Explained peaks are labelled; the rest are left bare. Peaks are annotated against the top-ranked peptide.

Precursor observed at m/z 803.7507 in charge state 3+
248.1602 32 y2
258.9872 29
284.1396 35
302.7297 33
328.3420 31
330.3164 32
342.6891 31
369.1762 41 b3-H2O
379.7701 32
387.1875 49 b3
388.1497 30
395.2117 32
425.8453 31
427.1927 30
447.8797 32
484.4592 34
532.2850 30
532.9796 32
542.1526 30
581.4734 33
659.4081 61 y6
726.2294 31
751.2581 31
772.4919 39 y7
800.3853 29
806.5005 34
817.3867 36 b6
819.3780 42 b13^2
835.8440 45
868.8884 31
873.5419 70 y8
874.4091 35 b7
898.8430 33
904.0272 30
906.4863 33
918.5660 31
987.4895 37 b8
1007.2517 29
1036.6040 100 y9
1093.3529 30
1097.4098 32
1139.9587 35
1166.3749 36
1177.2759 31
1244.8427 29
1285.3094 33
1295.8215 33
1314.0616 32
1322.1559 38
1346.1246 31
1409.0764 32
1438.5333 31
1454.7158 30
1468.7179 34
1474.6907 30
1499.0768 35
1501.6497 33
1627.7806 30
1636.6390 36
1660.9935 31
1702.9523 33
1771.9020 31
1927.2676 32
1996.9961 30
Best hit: KEEPWFGIEQEYTLLNAITK, probable
Chemical formula: C112H169N25O34 | Intensity explained: 24% | Bonds covered: 9 of 19 | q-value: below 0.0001 | Order not fixed by the main ion series: K1-E3, P4-F6, E9-E11, L15-I18, T19-K20

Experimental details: Origin (species): Chlamydomonas reinhardtii. Sample conditions: material: soluble secretome of mating gametes; extract: SDS-PAGE gel slice, tryptic digest. The digestion used trypsin. The mass spectrometer was Orbitrap Fusion.